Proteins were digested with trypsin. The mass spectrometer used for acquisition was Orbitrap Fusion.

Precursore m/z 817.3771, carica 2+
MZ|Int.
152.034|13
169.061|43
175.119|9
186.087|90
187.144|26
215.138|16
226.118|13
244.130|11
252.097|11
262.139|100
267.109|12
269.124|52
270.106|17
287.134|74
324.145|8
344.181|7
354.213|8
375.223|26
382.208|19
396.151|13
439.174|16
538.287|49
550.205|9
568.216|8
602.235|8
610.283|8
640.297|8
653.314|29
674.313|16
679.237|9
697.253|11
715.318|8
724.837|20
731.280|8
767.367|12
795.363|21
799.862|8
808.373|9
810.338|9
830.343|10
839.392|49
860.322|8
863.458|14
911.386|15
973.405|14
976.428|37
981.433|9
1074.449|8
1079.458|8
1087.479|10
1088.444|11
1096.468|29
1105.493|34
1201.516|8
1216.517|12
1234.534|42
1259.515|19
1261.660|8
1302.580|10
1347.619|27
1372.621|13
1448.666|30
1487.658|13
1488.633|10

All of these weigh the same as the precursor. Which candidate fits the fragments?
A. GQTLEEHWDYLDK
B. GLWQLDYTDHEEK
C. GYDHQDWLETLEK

Result: A, GQTLEEHWDYLDK. Matching the b and y ions to the spectrum gives 17 for A, 1 for B and 1 for C.

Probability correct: 0.99
Annotation:
  262.139 y2
  375.223 y3
  538.287 y4
  653.314 y5
  839.392 y6
  1105.493 y8
  1234.534 y9
  1347.619 y10
  674.313 y10++
  1448.666 y11
  724.837 y11++
  186.087 b2
  287.134 b3
  795.363 b7
  981.433 b8
  1096.468 b9
  1372.621 b11
  244.130 y2-H2O
  1087.479 y8-H2O
  1216.517 y9-H2O
  169.061 b2-NH3
  269.124 b3-H2O
  270.106 b3-NH3
  382.208 b4-H2O
  640.297 b6-H2O
  767.367 a7
  808.373 prec-H2O++
  187.144 internal-TL-CO
  215.138 internal-TL
  267.109 internal-EH
  324.145 internal-HW
  344.181 internal-TLE
  396.151 internal-EEH
  439.174 internal-HWD
  568.216 internal-EHWD
  602.235 internal-HWDY